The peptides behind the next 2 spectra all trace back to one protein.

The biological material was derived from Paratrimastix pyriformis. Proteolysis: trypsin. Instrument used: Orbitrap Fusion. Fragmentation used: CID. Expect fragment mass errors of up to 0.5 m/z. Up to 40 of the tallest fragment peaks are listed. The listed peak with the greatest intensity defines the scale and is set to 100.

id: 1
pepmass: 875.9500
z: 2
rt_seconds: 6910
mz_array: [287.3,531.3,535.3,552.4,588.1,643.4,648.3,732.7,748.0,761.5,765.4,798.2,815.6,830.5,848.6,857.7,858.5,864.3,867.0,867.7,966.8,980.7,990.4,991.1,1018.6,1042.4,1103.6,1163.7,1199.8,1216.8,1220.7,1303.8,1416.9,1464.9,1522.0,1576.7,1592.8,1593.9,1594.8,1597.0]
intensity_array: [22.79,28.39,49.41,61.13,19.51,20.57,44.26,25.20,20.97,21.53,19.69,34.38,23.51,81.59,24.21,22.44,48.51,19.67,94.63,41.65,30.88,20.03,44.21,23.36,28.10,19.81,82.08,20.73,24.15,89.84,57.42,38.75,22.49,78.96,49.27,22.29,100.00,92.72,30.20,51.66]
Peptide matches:
1. [TMT6plex]-GPFGC[Carbamidomethyl]QNLLSLC[Carbamidomethyl]R (prob. 0.99)
Explained peaks: b_1 at 287.3 | b_3 at 531.3 | y_4 at 535.3 | b_4 at 588.1 | y_5 at 648.3 | y_6 at 761.5 | b_6-H2O or y_7-NH3 at 858.5 | prec-H2O 2+ at 867.0 | b_7 at 990.4 | b_8 at 1103.6 | y_9 at 1163.7 | b_9-NH3 at 1199.8 | b_9 at 1216.8 | y_10 at 1220.7 | b_10 at 1303.8 | b_11 at 1416.9 | y_12 at 1464.9 | b_12 at 1576.7

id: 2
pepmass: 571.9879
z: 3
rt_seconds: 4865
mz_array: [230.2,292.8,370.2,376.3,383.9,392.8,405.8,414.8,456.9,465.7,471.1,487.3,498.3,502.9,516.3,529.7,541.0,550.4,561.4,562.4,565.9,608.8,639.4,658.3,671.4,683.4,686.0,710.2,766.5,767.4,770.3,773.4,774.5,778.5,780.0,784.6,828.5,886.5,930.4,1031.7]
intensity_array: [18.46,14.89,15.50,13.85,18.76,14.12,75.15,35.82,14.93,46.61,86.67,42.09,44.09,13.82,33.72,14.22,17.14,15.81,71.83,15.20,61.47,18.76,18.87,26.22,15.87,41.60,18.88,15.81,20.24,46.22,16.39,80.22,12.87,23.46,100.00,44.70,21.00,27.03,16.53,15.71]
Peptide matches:
1. [TMT6plex]-ASVPVTYGADVHLR (prob. 0.99)
Explained peaks: b_4 2+ at 292.8 | b_2-H2O at 370.2 | b_6 2+ at 392.8 | y_8-H2O 2+ at 456.9 | y_8 2+ at 465.7 | b_3 at 487.3 | b_8 2+ at 502.9 | y_9 2+ at 516.3 | y_5 at 639.4 | b_5 at 683.4 | y_6 at 710.2 | b_6-H2O at 766.5 | y_7 at 767.4 | b_13 2+ at 770.3 | y_8 at 930.4 | y_9 at 1031.7

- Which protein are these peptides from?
  Inositol 1 (PAPYR_211, A0ABQ8UZI5).